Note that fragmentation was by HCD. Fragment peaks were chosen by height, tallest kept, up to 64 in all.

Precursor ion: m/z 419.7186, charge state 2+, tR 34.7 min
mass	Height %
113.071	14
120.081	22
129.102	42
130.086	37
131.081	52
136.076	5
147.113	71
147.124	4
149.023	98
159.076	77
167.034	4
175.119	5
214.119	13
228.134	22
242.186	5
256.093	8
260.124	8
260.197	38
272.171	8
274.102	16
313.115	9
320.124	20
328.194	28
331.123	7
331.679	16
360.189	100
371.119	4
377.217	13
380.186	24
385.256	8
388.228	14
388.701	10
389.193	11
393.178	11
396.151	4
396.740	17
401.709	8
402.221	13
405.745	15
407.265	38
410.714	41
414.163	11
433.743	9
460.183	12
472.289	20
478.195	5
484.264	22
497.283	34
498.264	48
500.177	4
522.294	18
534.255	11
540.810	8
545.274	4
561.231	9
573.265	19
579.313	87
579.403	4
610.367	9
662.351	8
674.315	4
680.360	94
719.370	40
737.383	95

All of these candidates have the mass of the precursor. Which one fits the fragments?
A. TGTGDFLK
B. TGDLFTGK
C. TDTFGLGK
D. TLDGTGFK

TGTGDFLK, option A. Per candidate, the matched b and y ions number 9 for A, 6 for B, 2 for C and 2 for D.

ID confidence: confident, 99%
Annotated peaks: 147.113: y_1; 260.197: y_2; 407.265: y_3; 522.294: y_4; 579.313: y_5; 680.360: y_6; 737.383: y_7; 159.076: b_2; 260.124: b_3; 129.102: y_1-H2O; 130.086: y_1-NH3; 242.186: y_2-H2O; 662.351: y_6-H2O; 331.679: y_6-H2O 2+; 719.370: y_7-H2O; 360.189: y_7-H2O 2+; 414.163: b_5-H2O; 561.231: b_6-H2O; 674.315: b_7-H2O; 131.081: a_2; 410.714: precursor-H2O 2+; 256.093: internal TGD-H2O; 274.102: internal TGD; 320.124: internal GDF; 331.123: internal GTGD; 120.081: immonium F